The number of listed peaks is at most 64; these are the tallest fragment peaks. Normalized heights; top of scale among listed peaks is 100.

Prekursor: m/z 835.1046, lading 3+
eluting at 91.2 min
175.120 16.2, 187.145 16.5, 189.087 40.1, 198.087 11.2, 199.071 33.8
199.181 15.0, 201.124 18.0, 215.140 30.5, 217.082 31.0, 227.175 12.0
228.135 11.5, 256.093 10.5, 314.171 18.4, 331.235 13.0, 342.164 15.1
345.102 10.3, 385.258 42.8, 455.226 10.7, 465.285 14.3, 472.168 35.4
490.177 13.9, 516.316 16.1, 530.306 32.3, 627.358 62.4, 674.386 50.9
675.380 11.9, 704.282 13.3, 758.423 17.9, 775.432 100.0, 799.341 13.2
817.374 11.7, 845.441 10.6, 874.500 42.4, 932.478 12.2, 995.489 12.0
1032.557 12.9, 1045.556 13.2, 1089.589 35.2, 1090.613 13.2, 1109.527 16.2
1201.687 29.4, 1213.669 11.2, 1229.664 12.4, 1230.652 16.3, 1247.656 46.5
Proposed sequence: DTDGTVDILVAGVGTGGTVTGTGQALK [0.90]
Elemental formula: C105H179N29O41
Intensity explained: 55%
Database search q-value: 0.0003
Residues whose order the peaks leave open: D1-T2, D3-T5, V6-D7, I8-V13, G14-T15, G17-T18, G21-T22, G23-Q24, A25-K27
Fragment assignments:
  189.09 a2
  199.07 b2-H2O
  199.18 internal IL-CO
  201.12 internal TV
  217.08 b2
  227.18 internal IL
  228.14 internal VAG
  331.24 y3
  472.17 b5-H2O
  490.18 b5
  516.32 y5
  674.39 y7
  704.28 b7
  775.43 y8
  799.34 b8-H2O
  874.50 y9
  1032.56 y11
  1089.59 y12
  1229.66 y14-H2O
  1247.66 y14

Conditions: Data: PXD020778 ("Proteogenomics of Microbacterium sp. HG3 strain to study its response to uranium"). The sample is from Microbacterium sp. Sample details: strain: HG3. Proteins were digested with trypsin. Mass spectrometer: Q Exactive HF.